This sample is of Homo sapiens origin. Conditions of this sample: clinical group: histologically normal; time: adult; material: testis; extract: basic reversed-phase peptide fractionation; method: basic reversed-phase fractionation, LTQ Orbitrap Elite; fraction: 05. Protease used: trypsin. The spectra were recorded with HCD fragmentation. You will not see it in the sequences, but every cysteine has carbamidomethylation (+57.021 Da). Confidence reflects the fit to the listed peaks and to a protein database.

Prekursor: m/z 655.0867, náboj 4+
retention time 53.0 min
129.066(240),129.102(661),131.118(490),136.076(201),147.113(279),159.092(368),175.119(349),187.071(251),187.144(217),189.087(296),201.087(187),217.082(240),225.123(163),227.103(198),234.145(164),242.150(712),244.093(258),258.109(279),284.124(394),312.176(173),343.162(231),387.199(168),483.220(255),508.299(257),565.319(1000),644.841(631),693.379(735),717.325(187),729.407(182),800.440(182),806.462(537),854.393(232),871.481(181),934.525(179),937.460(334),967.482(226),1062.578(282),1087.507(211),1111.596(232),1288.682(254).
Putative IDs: {"IQAGEIGEMKDGVPEGAQLQGPVHR with an M+1 precursor": 0.90}
PTMs: none | Molecular formula: C111H182N34O37S | Calculated monoisotopic mass: 2615.3126 Da | Intensity explained: 55% | Protein: Y-box-binding protein 3 (YBX3, P16989) | Position in protein: 259-283 | Observed mass: 2616.318 Da (M+1 peak)
Ion assignments: 129.066 int AG, 175.119 y1, 187.071 int GE, 225.123 b2-NH3, 227.103 int PE, 242.150 b2, 258.109 int AGE, 284.124 int PEG, 312.176 y2, 483.220 int PEGAQ, 508.299 y4, 565.319 y5, 644.841 y12++, 693.379 y6, 806.462 y7, 934.525 y8, 1062.578 y10, 1288.682 y12